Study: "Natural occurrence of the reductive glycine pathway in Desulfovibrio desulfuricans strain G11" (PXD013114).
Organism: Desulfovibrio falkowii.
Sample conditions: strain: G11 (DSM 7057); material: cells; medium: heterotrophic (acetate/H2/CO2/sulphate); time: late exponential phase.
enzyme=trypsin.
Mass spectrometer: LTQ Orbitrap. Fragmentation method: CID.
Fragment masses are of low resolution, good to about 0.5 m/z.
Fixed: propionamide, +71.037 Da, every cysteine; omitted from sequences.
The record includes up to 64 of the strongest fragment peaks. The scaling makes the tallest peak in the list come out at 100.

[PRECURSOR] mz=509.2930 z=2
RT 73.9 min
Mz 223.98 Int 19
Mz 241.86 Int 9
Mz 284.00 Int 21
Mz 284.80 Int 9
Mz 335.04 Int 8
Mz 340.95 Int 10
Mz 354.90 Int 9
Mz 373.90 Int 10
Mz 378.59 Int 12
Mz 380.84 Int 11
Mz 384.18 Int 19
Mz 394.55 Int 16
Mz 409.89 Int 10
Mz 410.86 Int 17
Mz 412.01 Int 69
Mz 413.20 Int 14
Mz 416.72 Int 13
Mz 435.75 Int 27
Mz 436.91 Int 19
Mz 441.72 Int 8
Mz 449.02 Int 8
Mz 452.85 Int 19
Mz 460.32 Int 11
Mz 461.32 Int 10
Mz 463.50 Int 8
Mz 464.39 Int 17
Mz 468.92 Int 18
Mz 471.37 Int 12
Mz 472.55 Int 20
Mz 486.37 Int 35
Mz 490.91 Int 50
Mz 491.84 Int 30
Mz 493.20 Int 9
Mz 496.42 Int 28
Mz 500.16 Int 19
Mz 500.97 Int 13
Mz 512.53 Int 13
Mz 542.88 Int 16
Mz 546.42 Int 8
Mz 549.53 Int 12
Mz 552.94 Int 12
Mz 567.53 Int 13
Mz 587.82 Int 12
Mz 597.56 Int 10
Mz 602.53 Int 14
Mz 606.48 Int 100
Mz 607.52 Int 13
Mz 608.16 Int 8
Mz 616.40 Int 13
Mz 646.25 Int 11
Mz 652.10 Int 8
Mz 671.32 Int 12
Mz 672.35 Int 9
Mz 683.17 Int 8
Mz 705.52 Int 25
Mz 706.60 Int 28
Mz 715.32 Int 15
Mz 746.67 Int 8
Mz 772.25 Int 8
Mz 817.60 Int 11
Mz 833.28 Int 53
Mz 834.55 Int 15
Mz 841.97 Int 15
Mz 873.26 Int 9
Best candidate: IAGAVGFNLR
Confidence: firm
Modifications: none | Monoisotopic mass: 1016.5767 Da | Backbone bonds with an ion: 4 of 9 | Protein: Adenylyl-sulfate reductase subunit alpha (aprA, A0ABQ0E4A1) | Protein positions: 204-213 | Taxon: Desulfovibrio falkowii | Precursor neutral mass: 1016.571 Da | Residues the ladder does not order: A4-V5, G6-R10
Ion assignments: 223.98 b3-H2O | 241.86 b3 | 412.01 b5 | 413.20 b5 M+1 | 452.85 y9++ | 500.16 p-H2O++ | 606.48 y5 | 607.52 y5 M+1 | 833.28 y8